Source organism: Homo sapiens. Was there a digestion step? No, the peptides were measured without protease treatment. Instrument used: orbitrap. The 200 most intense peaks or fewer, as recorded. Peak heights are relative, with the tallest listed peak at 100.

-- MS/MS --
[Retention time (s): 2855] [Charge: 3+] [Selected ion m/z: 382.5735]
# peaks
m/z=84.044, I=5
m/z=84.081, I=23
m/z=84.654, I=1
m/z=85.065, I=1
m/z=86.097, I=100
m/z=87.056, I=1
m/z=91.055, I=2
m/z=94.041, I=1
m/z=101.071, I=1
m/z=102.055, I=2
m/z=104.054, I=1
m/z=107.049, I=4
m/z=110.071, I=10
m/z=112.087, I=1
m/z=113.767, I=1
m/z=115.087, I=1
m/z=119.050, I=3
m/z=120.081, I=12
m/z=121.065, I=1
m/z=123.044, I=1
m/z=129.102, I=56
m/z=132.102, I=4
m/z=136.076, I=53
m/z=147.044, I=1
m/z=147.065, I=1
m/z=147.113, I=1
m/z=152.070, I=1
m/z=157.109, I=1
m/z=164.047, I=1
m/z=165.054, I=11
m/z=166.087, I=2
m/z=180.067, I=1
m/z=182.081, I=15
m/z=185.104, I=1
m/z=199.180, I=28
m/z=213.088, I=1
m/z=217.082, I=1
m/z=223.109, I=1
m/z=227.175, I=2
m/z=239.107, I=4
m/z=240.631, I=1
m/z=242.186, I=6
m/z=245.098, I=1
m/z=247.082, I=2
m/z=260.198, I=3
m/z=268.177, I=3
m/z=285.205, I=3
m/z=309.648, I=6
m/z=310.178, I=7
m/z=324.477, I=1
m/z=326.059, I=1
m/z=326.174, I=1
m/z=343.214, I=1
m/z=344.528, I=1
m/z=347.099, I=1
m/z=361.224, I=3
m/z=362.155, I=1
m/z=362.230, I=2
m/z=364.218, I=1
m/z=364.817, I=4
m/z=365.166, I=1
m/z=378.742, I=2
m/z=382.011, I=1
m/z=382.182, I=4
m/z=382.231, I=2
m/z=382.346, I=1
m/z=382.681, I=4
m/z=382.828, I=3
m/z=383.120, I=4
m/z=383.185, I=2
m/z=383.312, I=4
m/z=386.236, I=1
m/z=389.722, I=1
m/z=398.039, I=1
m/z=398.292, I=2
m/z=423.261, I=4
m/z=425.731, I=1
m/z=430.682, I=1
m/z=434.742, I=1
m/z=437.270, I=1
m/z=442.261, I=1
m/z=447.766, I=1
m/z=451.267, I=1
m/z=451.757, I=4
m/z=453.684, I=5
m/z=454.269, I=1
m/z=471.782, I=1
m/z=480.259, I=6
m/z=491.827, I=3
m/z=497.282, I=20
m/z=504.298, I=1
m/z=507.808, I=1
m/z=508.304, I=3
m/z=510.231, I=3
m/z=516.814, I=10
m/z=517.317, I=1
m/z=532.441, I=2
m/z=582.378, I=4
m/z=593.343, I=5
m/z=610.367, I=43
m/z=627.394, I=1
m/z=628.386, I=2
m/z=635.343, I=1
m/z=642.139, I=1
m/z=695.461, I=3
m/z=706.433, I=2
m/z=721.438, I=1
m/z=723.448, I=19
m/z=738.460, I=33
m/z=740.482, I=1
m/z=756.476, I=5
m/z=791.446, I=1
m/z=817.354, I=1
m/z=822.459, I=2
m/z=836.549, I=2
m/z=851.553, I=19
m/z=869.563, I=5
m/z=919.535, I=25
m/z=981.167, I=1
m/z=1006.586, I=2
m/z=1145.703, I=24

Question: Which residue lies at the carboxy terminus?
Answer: Y, that is, tyrosine.

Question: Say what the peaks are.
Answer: 84.081 -> immonium K-NH3 | 86.097 -> immonium L/I | 112.087 -> immonium R-NH3 | 136.076 -> immonium Y | 182.081 -> y_1 | 199.180 -> a_2 | 213.088 -> internal PD | 227.175 -> b_2 | 242.186 -> internal IK | 285.205 -> internal KR | 310.178 -> y_2 | 326.174 -> internal PDL | 423.261 -> y_3 | 451.267 -> y_7-H2O++ | 451.757 -> y_7-NH3++ | 454.269 -> internal PDLK | 497.282 -> internal KRPD | 507.808 -> y_8-H2O++ | 508.304 -> y_8-NH3++ | 516.814 -> y_8++ | 517.317 -> y_8++ 13C | 635.343 -> y_5 | 695.461 -> a_6 | 706.433 -> b_6-NH3 | 723.448 -> b_6 | 791.446 -> y_6 | 836.549 -> b_7 | 919.535 -> y_7 | 1145.703 -> p

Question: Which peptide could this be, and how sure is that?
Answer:
1. LIKRPDLKY | very high

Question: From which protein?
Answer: Amyloid-beta A4 precursor protein-binding family A member 2 (APBA2, Q99767), residues 661 to 669.

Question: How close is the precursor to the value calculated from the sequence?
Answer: theoretical_mz=382.5729; error=+1.6 ppm.

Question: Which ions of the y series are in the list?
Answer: y1, y2, y3, y5, y6, y7 and y8.